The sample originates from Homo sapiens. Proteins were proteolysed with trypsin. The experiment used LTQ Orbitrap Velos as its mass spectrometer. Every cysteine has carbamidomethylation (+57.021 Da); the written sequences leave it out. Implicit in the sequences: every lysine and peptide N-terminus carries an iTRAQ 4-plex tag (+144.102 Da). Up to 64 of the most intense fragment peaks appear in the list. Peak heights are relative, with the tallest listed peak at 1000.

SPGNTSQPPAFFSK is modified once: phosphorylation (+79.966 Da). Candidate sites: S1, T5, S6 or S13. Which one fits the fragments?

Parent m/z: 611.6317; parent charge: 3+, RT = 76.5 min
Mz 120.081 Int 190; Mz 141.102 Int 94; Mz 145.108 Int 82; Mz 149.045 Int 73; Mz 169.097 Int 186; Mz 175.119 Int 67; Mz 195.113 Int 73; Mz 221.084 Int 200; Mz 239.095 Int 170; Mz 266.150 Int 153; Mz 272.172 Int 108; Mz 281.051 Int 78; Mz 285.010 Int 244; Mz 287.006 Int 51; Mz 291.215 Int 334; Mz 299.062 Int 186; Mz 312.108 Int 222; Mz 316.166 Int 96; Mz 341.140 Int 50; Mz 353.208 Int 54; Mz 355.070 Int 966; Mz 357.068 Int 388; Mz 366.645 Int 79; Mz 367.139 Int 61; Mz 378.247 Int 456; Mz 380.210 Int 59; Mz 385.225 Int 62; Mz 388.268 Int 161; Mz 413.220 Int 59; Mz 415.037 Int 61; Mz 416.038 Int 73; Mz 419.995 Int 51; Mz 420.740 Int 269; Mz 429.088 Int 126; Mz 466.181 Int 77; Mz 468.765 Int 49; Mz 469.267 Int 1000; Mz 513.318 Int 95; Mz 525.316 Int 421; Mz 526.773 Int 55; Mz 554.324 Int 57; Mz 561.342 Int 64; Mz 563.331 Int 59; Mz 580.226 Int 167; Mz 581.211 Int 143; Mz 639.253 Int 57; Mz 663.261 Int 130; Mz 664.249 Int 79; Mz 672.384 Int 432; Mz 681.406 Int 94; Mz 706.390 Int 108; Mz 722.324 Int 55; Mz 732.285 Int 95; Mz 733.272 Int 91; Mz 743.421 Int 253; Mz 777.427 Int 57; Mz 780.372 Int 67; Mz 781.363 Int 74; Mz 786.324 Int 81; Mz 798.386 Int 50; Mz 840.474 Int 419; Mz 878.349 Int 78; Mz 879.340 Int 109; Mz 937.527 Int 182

On the basis of b1 at 312.108, b3 at 466.181 and b4 at 580.226, the site that fits is S1, not T5. Looking at b1 at 312.108, b3 at 466.181 and b4 at 580.226, the match is with S1, not with S6. For y2 at 378.247, y7++ at 469.267 and y4 at 672.384, S1 gives a match and placement on S13 gives none. S1 bears the modification, and the peptide is S[Phospho]PGNTSQPPAFFSK.

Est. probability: 0.99
Fragment matches:
* 469.267 = y7++
* 378.247 = y2
* 672.384 = y4
* 525.316 = y3
* 840.474 = y6
* 291.215 = y1
* 420.740 = y6++
* 743.421 = y5
* 312.108 = b1
* 120.081 = imm F
* 169.097 = int(PA)
* 937.527 = y7
* 580.226 = b4
* 266.150 = int(PPA)
* 663.261 = b5-H2O
* 879.340 = b7-NH3
* 316.166 = int(PAF)
* 141.102 = int(PA-CO)
* 145.108 = cleaved tag
* 664.249 = b5-NH3
* 878.349 = b7-H2O
* 466.181 = b3
* 195.113 = int(PP)
* 413.220 = int(PPAF)
* 798.386 = b7-H3PO4